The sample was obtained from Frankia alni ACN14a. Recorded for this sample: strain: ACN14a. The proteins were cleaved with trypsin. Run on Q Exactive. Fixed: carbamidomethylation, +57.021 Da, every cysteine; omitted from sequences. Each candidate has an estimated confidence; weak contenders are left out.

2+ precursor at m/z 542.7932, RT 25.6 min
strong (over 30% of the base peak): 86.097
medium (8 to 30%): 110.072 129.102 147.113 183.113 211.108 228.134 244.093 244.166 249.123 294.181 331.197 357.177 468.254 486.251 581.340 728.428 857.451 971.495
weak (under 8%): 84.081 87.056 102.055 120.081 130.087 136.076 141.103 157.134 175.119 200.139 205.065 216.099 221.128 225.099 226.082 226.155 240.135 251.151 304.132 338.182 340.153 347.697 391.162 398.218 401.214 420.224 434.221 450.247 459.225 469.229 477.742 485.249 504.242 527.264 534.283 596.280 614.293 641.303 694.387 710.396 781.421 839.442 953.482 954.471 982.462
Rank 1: INEFLHSPK
Estimated probability: 0.99
Mods: none
Precursor mass error: +0.5 ppm
Share of listed intensity explained: 75%
Protein: Uncharacterized protein (FRAAL1024, Q0RRX6)
Residues: 8-16
Protein's organism: Frankia alni
Explained peaks: {"147.113": "y1 +K", "244.166": "y2 +P", "331.197": "y3 +S", "468.254": "y4 +H", "581.340": "y5 +L", "857.451": "y7 +EF", "971.495": "y8 +N", "486.251": "y8^2+", "228.134": "b2 +IN", "357.177": "b3 +E", "504.242": "b4 +F", "129.102": "y1-18", "130.087": "y1-17", "226.155": "y2-18", "450.247": "y4-18", "710.396": "y6-18", "839.442": "y7-18", "420.224": "y7-18^2+", "953.482": "y8-18", "954.471": "y8-17", "477.742": "y8-17^2+", "211.108": "b2-17", "340.153": "b3-17", "200.139": "a2", "534.283": "parent-17^2+", "216.099": "int. NE-28", "225.099": "int. HS", "226.082": "int. NE-18", "244.093": "int. NE", "251.151": "int. LH", "338.182": "int. LHS", "398.218": "int. FLH", "485.249": "int. FLHS", "527.264": "int. EFLH", "84.081": "imm. K-17", "86.097": "imm. L/I", "87.056": "imm. N", "102.055": "imm. E", "110.072": "imm. H", "120.081": "imm. F"}
Apparently also in the isolation window: M[Oxidation]GVSPPVPER, charge 2, m/z 542.78; its peaks: y1 175.119, b2 205.065, b3 304.132, b4 391.162, y3 401.214, y6 694.387, y7 781.421